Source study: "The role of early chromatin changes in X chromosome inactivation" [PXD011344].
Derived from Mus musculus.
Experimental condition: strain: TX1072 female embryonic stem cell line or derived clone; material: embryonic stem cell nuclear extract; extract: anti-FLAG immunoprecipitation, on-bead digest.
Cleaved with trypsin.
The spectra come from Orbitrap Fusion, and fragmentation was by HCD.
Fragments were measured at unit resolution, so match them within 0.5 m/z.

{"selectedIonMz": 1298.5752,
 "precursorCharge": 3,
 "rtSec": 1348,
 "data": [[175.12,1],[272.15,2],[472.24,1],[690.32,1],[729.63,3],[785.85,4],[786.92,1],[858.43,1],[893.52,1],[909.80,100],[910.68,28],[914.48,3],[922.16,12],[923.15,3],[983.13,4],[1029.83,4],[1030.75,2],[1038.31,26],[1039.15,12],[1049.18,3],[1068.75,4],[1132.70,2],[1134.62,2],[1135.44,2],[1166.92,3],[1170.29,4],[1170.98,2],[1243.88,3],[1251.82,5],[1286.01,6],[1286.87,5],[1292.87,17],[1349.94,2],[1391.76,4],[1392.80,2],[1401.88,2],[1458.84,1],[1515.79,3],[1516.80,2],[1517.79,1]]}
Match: SAEETGDARPETAMDHEHMTAAYPVEHSQLETHSK picked at isotope +1
P(correct): 0.35
Could also be: something unlisted (confidence 0.65)
Measured neutral mass: 3892.704 Da (M+1 peak)
What each peak is:
* 472.24 = y4+
* 690.32 = b7+
* 914.48 = b17++
* 983.13 = b18++
* 1068.75 = y28+++
* 1134.62 = b21++
* 1166.92 = y20++
* 1170.29 = b22++
* 1251.82 = b23++
* 1391.76 = y12+
* 1392.80 = y12+ iso1